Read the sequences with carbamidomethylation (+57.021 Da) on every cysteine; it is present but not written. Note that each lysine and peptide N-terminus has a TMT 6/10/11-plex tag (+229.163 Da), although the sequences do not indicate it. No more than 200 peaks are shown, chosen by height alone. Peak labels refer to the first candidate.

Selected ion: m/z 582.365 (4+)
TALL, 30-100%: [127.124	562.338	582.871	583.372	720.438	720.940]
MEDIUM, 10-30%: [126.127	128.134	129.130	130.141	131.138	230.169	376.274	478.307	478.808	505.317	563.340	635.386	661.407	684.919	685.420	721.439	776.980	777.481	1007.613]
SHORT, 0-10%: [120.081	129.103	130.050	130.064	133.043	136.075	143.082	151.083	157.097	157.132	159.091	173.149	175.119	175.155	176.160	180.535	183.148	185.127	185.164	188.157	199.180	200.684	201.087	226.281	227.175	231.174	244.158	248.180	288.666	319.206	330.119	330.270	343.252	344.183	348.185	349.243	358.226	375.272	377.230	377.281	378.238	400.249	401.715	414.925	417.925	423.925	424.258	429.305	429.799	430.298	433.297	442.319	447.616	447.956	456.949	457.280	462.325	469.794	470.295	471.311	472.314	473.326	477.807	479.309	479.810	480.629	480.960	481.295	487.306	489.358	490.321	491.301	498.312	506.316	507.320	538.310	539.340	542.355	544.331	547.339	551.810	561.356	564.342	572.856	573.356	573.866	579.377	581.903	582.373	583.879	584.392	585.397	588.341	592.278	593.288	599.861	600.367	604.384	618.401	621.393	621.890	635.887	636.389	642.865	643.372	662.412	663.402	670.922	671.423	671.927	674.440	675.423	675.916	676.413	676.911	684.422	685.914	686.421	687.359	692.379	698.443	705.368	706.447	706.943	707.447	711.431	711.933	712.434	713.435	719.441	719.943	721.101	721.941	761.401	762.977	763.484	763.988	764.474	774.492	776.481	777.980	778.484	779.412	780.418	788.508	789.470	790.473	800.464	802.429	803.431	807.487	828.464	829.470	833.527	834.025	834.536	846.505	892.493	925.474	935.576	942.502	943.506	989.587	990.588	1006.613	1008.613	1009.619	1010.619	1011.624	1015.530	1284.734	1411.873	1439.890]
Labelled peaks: 376.27 = y1 +K, 505.32 = y2 +E, 562.34 = y3 +G, 661.41 = y4 +V, 774.49 = y5 +L, 478.31 = b4^2+, 319.21 = b4^3+, 400.25 = b7^3+ +GVS, 635.39 = b8^2+ +A, 423.93 = b8^3+, 684.92 = b9^2+ +V, 456.95 = b9^3+, 720.44 = b10^2+ +A, 480.63 = b10^3+, 776.98 = b11^2+ +L, 833.53 = b12^2+ +L, 487.31 = y2-H2O, 244.16 = y2-H2O^2+, 544.33 = y3-H2O, 469.79 = b4-NH3^2+, 675.92 = b9-H2O^2+, 676.41 = b9-NH3^2+, 711.43 = b10-H2O^2+, 129.10 = internal-GV-CO, 157.10 = internal-GV, 157.13 = internal-AL-CO, 185.13 = internal-AL, 199.18 = internal-LL-CO, 227.18 = internal-LL, 230.17 = intact tag, 126.13 = reporter, 127.12 = reporter, 128.13 = reporter, 129.13 = reporter, 130.14 = reporter, 131.14 = reporter, 231.17 = intact tag 13C, 377.28 = y1 13C, 424.26 = b8^3+ 13C, 457.28 = b9^3+ 13C, 470.30 = b4-NH3^2+ 13C, 478.81 = b4^2+ 13C, 479.31 = b4^2+ 13C2, 479.81 = b4^2+ 13C3, 480.96 = b10^3+ 13C, 481.30 = b10^3+ 13C2, 506.32 = y2 13C, 507.32 = y2 13C2, 563.34 = y3 13C, 564.34 = y3 13C2, 635.89 = b8^2+ 13C, 636.39 = b8^2+ 13C2, 662.41 = y4 13C, 676.91 = b9-NH3^2+ 13C, 685.42 = b9^2+ 13C, 711.93 = b10-H2O^2+ 13C, 712.43 = b10-H2O^2+ 13C2, 720.94 = b10^2+ 13C, 721.44 = b10^2+ 13C2, 721.94 = b10^2+ 13C3, 777.48 = b11^2+ 13C, 777.98 = b11^2+ 13C2, 778.48 = b11^2+ 13C3, 834.03 = b12^2+ 13C
Ranking:
1) KRPN[Deamidated]GVSAVALLVGEK, probability 0.98
Monoisotopic mass: 2325.4353 Da
Explained intensity: 58%
Bond coverage: 10 of 15
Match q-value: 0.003
Source protein: Splicing factor C9orf78 (C9orf78, Q9NZ63)
Protein positions: 42-57
Organism: Homo sapiens
Precursor neutral mass: 2325.431 Da

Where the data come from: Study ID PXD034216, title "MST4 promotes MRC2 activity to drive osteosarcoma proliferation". The material is from Homo sapiens. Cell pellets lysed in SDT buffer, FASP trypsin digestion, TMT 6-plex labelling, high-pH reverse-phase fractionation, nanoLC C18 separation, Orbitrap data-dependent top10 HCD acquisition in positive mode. Proteolysis: trypsin. Acquired on Orbitrap Fusion with HCD.